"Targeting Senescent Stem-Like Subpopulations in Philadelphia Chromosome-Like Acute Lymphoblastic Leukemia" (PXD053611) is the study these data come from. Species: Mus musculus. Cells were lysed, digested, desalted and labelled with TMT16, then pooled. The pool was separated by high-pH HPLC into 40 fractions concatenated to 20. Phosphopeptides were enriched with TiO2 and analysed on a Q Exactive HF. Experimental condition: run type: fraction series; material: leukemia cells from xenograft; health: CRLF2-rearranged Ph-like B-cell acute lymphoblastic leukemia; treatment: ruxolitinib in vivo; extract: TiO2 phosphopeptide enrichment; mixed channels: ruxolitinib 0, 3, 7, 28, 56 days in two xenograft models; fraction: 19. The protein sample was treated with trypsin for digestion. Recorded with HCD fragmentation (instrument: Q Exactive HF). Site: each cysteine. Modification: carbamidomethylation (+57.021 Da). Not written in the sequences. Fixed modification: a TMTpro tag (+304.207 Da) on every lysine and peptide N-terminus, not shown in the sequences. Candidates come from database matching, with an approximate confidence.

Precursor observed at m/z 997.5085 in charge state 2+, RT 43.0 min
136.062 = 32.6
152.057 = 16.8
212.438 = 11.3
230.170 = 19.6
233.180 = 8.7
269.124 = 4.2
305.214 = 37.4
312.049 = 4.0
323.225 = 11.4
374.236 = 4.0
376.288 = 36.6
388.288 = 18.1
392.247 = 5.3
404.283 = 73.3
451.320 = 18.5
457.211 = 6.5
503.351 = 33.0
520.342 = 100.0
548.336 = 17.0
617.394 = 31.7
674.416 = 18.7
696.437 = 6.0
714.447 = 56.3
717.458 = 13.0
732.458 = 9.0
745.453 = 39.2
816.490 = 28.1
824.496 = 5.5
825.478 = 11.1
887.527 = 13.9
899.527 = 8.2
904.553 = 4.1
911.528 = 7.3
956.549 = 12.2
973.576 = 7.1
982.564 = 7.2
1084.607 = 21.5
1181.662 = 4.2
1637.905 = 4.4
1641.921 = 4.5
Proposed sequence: VVNGAAAS(ph)QPPS(ph)K
ID confidence: very high, 99%
PTMs: phosphorylation on S8 and phosphorylation on S12; Theoretical neutral mass: 1992.9932 Da; Error: +4.6 ppm; Explained intensity: 70%; From protein: Splicing factor 3B subunit 1 (Sf3b1, Q99NB9); Organism: Mus musculus; Residues whose order the peaks leave open: S8-S12
Ions assigned: {"y1": 451.32, "b1": 404.28, "b2": 503.35, "b3": 617.39, "b4": 674.42, "b5": 745.45, "b6": 816.49, "b7": 887.53, "y2-H3PO4": 520.34, "y4-H3PO4": 714.45, "b8-H3PO4": 956.55, "b9-H3PO4": 1084.61, "b10-H3PO4": 1181.66, "a1": 376.29, "a5": 717.46, "intact tag": 305.21}